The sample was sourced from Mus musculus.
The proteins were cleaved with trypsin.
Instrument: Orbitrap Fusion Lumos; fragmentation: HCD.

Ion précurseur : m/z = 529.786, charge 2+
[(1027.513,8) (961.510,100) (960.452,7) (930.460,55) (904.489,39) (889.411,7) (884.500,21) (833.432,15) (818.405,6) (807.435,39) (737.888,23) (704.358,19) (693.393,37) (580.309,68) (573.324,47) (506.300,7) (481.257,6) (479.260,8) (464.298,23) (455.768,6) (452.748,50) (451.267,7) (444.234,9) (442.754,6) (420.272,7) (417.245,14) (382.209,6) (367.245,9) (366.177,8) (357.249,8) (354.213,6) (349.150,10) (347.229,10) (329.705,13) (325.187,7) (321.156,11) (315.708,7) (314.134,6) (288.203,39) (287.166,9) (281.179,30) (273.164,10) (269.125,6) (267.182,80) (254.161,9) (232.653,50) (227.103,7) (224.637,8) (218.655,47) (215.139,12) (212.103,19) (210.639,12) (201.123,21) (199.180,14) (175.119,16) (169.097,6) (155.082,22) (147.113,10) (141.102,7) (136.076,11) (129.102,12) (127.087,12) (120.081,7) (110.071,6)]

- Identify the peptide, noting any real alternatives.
  PGPNIYELR - high

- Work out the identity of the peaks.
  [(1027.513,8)[none] (961.510,100)[y8] (960.452,7)[none] (930.460,55)[none] (904.489,39)[y7] (889.411,7)[none] (884.500,21)[none] (833.432,15)[none] (818.405,6)[none] (807.435,39)[y6] (737.888,23)[none] (704.358,19)[none] (693.393,37)[y5] (580.309,68)[y4] (573.324,47)[none] (506.300,7)[none] (481.257,6)[y8 2+] (479.260,8)[b5] (464.298,23)[none] (455.768,6)[none] (452.748,50)[y7 2+] (451.267,7)[a5] (444.234,9)[y7-NH3 2+] (442.754,6)[none] (420.272,7)[none] (417.245,14)[y3] (382.209,6)[int. GPNI] (367.245,9)[none] (366.177,8)[b4] (357.249,8)[none] (354.213,6)[none] (349.150,10)[b4-NH3] (347.229,10)[none] (329.705,13)[none] (325.187,7)[int. PNI] (321.156,11)[none] (315.708,7)[none] (314.134,6)[none] (288.203,39)[y2] (287.166,9)[none] (281.179,30)[none] (273.164,10)[none] (269.125,6)[int. GPN] (267.182,80)[none] (254.161,9)[none] (232.653,50)[none] (227.103,7)[none] (224.637,8)[none] (218.655,47)[none] (215.139,12)[none] (212.103,19)[int. PN] (210.639,12)[none] (201.123,21)[none] (199.180,14)[none] (175.119,16)[y1] (169.097,6)[none] (155.082,22)[b2] (147.113,10)[none] (141.102,7)[none] (136.076,11)[Y immonium] (129.102,12)[none] (127.087,12)[a2] (120.081,7)[none] (110.071,6)[none]]

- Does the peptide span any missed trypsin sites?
  None.

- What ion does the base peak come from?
  The m/z 961.510 peak is y8, meaning the last 8 residues (GPNIYELR), charge 1+.